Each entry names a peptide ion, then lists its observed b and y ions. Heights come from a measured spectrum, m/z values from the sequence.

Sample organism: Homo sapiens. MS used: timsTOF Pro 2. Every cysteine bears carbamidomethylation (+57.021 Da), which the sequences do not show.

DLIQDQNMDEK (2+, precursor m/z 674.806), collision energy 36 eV
* 229.118/40 b2
* 391.182/51 y3
* 522.223/35 y4
* 585.288/39 b5
* 636.266/38 y5
* 713.346/35 b6
* 764.324/69 y6
* 879.351/49 y7
* 1007.410/100 y8
* 1120.494/27 y9
* 1202.499/38 b10

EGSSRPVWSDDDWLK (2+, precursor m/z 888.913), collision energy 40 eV
* 260.197/81 y2
* 561.303/81 y4
* 676.330/50 y5
* 713.358/100 b7
* 899.437/68 b8
* 1216.523/34 b11
* 1260.589/60 y10
* 1331.550/34 b12
* 1517.629/68 b13

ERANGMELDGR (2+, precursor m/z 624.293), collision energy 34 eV
* 232.140/85 y2
* 460.251/40 y4
* 720.334/58 y6
* 777.356/11 y7
* 788.336/76 b7
* 891.399/100 y8
* 901.420/73 b8
* 962.436/45 y9
* 1016.447/60 b9

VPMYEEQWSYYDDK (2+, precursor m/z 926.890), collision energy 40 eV
* 328.169/48 b3
* 377.167/38 y3
* 491.232/26 b4
* 540.230/12 y4
* 703.293/100 y5
* 749.317/50 b6
* 790.325/64 y6
* 877.376/34 b7
* 976.405/34 y7
* 1150.487/22 b9
* 1525.612/49 y11

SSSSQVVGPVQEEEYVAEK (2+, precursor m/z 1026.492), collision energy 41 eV
* 477.194/53 b5
* 576.262/36 b6
* 675.331/100 b7
* 738.367/34 y6
* 996.452/62 y8
* 1056.532/83 b11
* 1124.511/16 y9
* 1320.632/84 y11
* 1377.653/77 y12
* 1476.722/16 y13
* 1606.723/78 b15

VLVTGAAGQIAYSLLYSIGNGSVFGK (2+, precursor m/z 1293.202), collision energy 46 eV
* 351.203/41 y3
* 450.271/73 y4
* 537.303/49 y5
* 541.334/75 b6
* 594.325/66 y6
* 612.372/99 b7
* 669.393/76 b8
* 708.367/71 y7
* 765.389/95 y8
* 797.452/71 b9
* 878.473/95 y9
* 910.536/44 b10
* 965.505/13 y10
* 981.573/56 b11
* 1128.568/51 y11
* 1144.636/49 b12
* 1231.668/29 b13
* 1354.737/82 y13
* 1441.769/28 y14
* 1457.836/71 b15
* 1604.832/100 y15
* 1675.869/25 y16